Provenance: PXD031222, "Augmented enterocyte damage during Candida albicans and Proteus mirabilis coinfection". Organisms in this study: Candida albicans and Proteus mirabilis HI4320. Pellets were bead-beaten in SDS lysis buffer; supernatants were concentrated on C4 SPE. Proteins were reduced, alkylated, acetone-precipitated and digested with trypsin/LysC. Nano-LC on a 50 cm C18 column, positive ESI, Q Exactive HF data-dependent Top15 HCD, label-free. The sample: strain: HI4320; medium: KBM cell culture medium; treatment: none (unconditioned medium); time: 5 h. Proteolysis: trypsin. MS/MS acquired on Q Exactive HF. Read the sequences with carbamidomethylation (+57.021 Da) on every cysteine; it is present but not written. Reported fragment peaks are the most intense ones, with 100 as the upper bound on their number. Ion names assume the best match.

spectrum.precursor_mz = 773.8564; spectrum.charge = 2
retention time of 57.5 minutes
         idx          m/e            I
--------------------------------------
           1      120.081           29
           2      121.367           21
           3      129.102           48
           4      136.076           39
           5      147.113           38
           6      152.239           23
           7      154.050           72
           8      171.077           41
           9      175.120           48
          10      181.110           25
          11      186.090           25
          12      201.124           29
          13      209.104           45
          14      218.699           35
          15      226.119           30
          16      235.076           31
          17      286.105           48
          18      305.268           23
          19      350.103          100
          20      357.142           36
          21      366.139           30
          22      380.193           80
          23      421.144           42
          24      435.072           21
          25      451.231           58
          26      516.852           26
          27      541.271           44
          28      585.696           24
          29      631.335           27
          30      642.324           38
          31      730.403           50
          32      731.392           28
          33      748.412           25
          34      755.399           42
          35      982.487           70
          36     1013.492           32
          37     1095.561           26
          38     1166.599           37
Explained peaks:
- y(1) +K, 147.11
- y(5), 541.27
- y(6) +T, 642.32
- y(7) +L, 755.40
- y(9) +EE, 1013.49
- b(2) +SM[Oxidation], 235.08
- b(3) +D, 350.10
- b(4) +A, 421.14
- y(1)-H2O, 129.10
- b(2)-CH4SO, 171.08
- b(3)-CH4SO, 286.11
- b(4)-CH4SO, 357.14
Sequences that fit:
* SM[Oxidation]DALEELTGHAEK, high
Calculated mass: 1545.6981 Da
Precursor mass error: +0.1 ppm
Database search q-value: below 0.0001
Source protein: Serine--tRNA ligase (serS, B4EV93)
Stretches of unproven order: S1-M2, G10-E13